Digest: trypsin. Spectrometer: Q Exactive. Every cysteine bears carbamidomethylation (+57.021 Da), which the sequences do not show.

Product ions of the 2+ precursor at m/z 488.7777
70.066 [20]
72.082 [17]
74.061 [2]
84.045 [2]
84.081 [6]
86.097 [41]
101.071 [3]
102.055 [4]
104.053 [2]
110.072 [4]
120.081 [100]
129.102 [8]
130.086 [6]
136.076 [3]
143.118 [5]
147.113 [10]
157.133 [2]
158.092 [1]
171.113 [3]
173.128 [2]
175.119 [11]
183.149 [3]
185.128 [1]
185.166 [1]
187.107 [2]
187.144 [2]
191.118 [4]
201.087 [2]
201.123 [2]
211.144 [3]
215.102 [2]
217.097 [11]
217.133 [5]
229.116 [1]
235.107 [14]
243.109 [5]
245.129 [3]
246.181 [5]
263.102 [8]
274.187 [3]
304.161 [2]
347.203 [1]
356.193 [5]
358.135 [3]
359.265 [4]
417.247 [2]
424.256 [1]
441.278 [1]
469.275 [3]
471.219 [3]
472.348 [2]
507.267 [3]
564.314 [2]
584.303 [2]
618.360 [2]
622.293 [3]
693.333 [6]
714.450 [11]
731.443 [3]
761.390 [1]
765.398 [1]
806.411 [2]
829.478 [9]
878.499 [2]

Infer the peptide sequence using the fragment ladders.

The neutral mass is 975.541 Da for the 2+ precursor at m/z 488.7777.

Start at 19.018 (water plus a proton) and follow the y series from the C-terminus:
y1 147.113: +128.095 = K
y2 246.181: +99.068 = V
y3 359.265: +113.084 = L/I
y4 472.348: +113.083 = L/I
y ion 714.450: +242.102 = a gap consistent with N + Q
y ion 829.478: +115.028 = D
Step from the last y ion to MH+: 147.07 = F

What the steps support is FD<242.102>LLVK; they leave the rest open. L stands for leucine or isoleucine, which have the same mass.

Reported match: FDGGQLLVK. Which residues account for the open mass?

242.102 Da is GGQ, whose residues add up to 242.102.
The peptide's calculated mass is 975.539 Da.

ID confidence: firm
Identified fragments: 120.081 immonium F | 86.097 immonium L/I | 72.082 immonium V | 235.107 a2 | 714.450 y7 | 147.113 y1 | 829.478 y8 | 129.102 y1-H2O | 263.102 b2 | 130.086 y1-NH3 | 84.081 immonium K-NH3 | 356.193 internal-GGQL | 243.109 internal-GGQ | 246.181 y2 | 359.265 y3 | 101.071 immonium Q | 358.135 internal-DGGQ | 84.045 immonium Q-NH3 | 472.348 y4